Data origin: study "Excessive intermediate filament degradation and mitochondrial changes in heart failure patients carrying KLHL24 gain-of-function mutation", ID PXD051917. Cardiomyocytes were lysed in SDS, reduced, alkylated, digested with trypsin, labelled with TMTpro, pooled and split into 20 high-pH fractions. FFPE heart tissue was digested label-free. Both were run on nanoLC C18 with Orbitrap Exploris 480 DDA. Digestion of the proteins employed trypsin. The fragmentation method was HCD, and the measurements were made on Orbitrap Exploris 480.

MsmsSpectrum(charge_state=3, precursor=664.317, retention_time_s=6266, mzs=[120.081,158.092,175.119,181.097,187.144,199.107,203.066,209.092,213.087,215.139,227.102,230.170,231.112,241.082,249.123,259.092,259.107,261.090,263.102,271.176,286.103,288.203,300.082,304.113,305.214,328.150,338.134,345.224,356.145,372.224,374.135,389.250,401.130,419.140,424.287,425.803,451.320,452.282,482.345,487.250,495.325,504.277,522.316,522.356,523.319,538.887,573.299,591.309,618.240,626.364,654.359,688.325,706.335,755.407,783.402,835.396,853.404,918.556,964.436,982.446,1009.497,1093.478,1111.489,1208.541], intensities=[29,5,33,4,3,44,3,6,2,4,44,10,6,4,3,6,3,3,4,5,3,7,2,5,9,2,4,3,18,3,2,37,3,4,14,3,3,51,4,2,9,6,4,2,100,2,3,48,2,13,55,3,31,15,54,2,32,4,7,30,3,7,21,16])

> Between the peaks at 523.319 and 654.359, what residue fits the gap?
The residue matching the gap of 131.040 is methionine (M), residue mass 131.040.

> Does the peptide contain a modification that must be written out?
The answer is yes: a TMTpro tag on the N-terminus.

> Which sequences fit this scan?
(+304.21)-FAMEPEEFDSDTLR
ID confidence: 99%
Other candidates: -

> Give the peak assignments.
imm. F 120.08
y1-NH3 158.09
y1 175.12
int TL-CO 187.14
int EP-CO 199.11
int DS 203.07
int EP-H2O 209.09
int TL 215.14
int EP 227.10
int EE-H2O 241.08
int EE 259.09
int ME 261.09
int FD 263.10
y2-NH3 271.18
int SDT-H2O 286.10
y2 288.20
int SDT 304.11
whole tag 305.21
int EPE-H2O 338.13
int EPE 356.15
y3-NH3 372.22
y3 389.25
int DSDT 419.14
a1 424.29
b1 452.28
y4-NH3 487.25
a2 495.33
y4 504.28
b2 523.32
y5-H2O 573.30
y5 591.31
int PEEFD 618.24
a3 626.36
b3 654.36
y6-H2O 688.33
y6 706.34
a4 755.41
b4 783.40
y7-H2O 835.40
y7 853.40
y8-H2O 964.44
y8 982.45
b6 1009.50
y9-H2O 1093.48
y9 1111.49
y10 1208.54

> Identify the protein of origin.
Protein disulfide-isomerase A4 (PDIA4, P13667), residues 486 to 499.

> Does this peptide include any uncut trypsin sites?
There are none.

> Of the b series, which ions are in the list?
b1, b2, b3, b4 and b6.

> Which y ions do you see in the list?
y1, y2, y3, y4, y5, y6, y7, y8, y9 and y10.